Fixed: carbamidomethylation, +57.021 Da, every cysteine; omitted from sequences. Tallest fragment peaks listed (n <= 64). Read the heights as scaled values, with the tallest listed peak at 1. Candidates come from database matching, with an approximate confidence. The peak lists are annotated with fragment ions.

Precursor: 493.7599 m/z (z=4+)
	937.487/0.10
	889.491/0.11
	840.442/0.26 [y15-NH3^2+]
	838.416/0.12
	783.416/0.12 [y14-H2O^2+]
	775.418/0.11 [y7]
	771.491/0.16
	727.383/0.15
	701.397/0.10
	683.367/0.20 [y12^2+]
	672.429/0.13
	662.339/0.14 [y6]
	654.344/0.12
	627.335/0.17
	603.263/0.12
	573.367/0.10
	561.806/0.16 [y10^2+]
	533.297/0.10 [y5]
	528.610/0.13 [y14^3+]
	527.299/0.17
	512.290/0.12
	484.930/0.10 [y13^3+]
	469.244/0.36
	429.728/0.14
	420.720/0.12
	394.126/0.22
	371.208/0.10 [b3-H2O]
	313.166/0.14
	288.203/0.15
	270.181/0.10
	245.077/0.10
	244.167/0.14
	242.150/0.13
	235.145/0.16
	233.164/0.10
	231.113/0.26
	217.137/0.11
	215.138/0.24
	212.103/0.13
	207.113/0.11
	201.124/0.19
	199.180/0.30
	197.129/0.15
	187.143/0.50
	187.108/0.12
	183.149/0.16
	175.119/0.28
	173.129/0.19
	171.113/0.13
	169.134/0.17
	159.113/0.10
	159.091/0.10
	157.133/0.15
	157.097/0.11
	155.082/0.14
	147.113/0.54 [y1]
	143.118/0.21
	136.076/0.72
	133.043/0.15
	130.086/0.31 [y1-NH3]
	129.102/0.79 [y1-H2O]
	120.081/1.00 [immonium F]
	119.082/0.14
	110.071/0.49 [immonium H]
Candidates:
1. QFLMSDKPLHLEASLDK | almost certain
Elemental formula: C88H142N22O27S
Intensity explained: 35%
Cleavages seen: 8 of 16
Neutral mass: 1971.010 Da
Stretches of unproven order: Q1-L3, D6-K7, P8-H10, A13-D16

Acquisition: The study's record names Homo sapiens and Mus musculus. Conditions of this sample: strain: C57BL/6; material: cerebellum; genotype: wild type; extract: whole tissue lysate (8 M urea); method: Orbitrap Exploris 480. Digestion of the proteins employed trypsin. Fragmentation mode: HCD.